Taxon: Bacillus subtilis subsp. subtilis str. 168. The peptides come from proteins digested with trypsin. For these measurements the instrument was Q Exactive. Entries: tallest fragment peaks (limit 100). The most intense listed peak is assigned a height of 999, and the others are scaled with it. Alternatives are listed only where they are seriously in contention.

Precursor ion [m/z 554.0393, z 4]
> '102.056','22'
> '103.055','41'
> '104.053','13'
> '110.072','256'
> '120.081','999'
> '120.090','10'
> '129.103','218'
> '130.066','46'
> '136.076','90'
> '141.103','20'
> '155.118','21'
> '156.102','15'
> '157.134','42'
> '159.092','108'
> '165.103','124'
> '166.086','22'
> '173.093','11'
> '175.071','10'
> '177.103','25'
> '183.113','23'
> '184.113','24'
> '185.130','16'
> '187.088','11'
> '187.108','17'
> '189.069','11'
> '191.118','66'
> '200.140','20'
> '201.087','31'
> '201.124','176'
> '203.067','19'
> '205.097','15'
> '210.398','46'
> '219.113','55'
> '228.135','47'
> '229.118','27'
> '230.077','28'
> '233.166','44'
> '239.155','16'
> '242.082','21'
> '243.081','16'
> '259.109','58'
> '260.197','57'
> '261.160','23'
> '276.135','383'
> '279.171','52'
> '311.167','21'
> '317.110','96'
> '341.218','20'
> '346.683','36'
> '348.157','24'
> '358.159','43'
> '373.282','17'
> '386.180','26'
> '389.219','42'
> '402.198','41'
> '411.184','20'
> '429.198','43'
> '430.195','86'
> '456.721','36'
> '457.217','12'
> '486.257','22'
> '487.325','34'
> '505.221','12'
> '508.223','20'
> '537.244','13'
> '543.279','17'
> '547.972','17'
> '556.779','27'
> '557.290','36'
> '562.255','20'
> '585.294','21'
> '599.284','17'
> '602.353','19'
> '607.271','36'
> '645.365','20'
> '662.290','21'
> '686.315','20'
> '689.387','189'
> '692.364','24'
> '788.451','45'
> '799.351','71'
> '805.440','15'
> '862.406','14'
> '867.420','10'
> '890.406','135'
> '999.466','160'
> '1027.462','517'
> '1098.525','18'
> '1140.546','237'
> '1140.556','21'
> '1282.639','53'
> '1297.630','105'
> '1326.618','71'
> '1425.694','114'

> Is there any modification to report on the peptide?
Yes. Present: deamidation on N6.

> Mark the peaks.
m/z 260.197: y2 +LK
m/z 373.282: y3 +L
m/z 487.325: y4 +N
m/z 602.353: y5 +D
m/z 689.387: y6 +S
m/z 788.451: y7 +V
m/z 229.118: b2 +DL
m/z 686.315: b6
m/z 890.406: b8 +GF
m/z 1027.462: b9 +H
m/z 1140.546: b10 +L
m/z 1326.618: b11 +W
m/z 1425.694: b12 +V
m/z 129.103: y1-H2O
m/z 505.221: b9-H2O++
m/z 562.255: b10-NH3++
m/z 201.124: a2
m/z 862.406: a8
m/z 999.466: a9
m/z 175.071: SD-CO internal
m/z 177.103: GF-CO internal
m/z 187.108: VS internal
m/z 200.140: NL-CO internal
m/z 203.067: SD internal
m/z 205.097: GF internal
m/z 228.135: NL internal
m/z 230.077: DN internal
m/z 317.110: SDN internal
m/z 341.218: NLL internal
m/z 430.195: SDNL internal
m/z 110.072: immonium H
m/z 120.081: immonium F
m/z 159.092: immonium W

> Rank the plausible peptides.
DLDRAN[Deamidated]GFHLWVVSDNLLK, probability 95%

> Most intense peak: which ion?
mz=120.081; ion=immonium F; description=the immonium ion of phenylalanine

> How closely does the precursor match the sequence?
Theoretical m/z 554.0392; mass error +0.2 ppm.